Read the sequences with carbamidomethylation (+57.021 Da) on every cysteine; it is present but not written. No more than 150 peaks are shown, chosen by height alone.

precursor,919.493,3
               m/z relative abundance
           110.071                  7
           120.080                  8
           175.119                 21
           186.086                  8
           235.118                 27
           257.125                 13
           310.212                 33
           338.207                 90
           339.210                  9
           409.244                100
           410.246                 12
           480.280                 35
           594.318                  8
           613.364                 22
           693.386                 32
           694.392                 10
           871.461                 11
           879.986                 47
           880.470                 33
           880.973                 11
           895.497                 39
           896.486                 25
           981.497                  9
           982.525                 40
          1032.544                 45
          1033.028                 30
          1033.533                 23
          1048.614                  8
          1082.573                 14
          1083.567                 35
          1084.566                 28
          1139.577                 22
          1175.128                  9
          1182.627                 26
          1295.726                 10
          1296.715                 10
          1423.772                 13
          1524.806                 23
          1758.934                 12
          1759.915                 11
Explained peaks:
* 175.119 = y1
* 613.364 = y5
* 895.497 = y8
* 982.525 = y9
* 1083.567 = y10
* 1182.627 = y11
* 1295.726 = y12
* 1423.772 = y13
* 1524.806 = y14
* 1758.934 = y16
* 879.986 = y16^2+
* 1032.544 = y19^2+
* 338.207 = b3
* 409.244 = b4
* 480.280 = b5
* 594.318 = b6
* 693.386 = b7
* 871.461 = y16-NH3^2+
* 981.497 = b10-NH3
* 310.212 = a3
* 186.086 = internal-AN
* 235.118 = internal-PH
* 257.125 = internal-AAN
* 110.071 = imm. H
* 120.080 = imm. F
* 339.210 = b3 13C
* 410.246 = b4 13C
* 694.392 = b7 13C
* 1084.566 = y10 13C
Sequences that fit:
- [Gln->pyro-Glu]-QLIAANVSAFPHTQLVTSPANPEIVR 99%
PTMs: cyclisation to pyroglutamate on the N-terminus
Elemental formula: C124H198N34O37
Monoisotopic mass: 2755.4657 Da
Intensity explained: 80%
Cleavages seen: 15 of 25
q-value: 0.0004
Neutral mass: 2755.457 Da

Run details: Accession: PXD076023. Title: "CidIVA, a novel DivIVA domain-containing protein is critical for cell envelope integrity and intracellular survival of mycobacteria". Experimental condition: organism: Mycobacterium smegmatis; material: cell lysate immunoprecipitate; treatment: anti-FLAG pull-down; time: 12 h growth. The digestion used trypsin. Mass spectrometer: orbitrap. Fragmentation method: HCD.